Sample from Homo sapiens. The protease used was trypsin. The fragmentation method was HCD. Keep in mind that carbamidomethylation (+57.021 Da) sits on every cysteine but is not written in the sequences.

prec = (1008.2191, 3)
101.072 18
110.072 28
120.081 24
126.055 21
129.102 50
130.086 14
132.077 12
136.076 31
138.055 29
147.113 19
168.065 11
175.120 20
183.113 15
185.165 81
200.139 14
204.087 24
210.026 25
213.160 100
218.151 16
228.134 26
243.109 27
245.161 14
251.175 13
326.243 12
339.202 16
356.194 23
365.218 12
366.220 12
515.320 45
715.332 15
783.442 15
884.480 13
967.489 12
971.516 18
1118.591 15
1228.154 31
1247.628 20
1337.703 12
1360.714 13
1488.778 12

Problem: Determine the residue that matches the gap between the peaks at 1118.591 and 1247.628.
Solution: That is a gap of 129.037, so it matches glutamate (E) (residue mass 129.043).

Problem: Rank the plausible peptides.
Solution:
  LVLNQPLQSYHQLKLEFSTGPNPSIAK, probability 99%

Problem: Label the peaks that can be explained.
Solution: b2 213.16, a2 185.17, y1-H2O 129.10, y5 515.32, immonium Y 136.08, y22(2+) 1228.15, immonium H 110.07, int(NQ) 243.11, int(LN) 228.13, immonium F 120.08, int(LNQ) 356.19, y12 1247.63, y1 147.11, y10 971.52, immonium Q 101.07, y2 218.15, int(QPL) 339.20, y8 783.44, y11 1118.59, y2-H2O 200.14, y1-NH3 130.09, y9 884.48, y13 1360.71, b24-H2O(2+) 1337.70, b3 326.24

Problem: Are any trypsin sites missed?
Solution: 1, C-terminal to K14.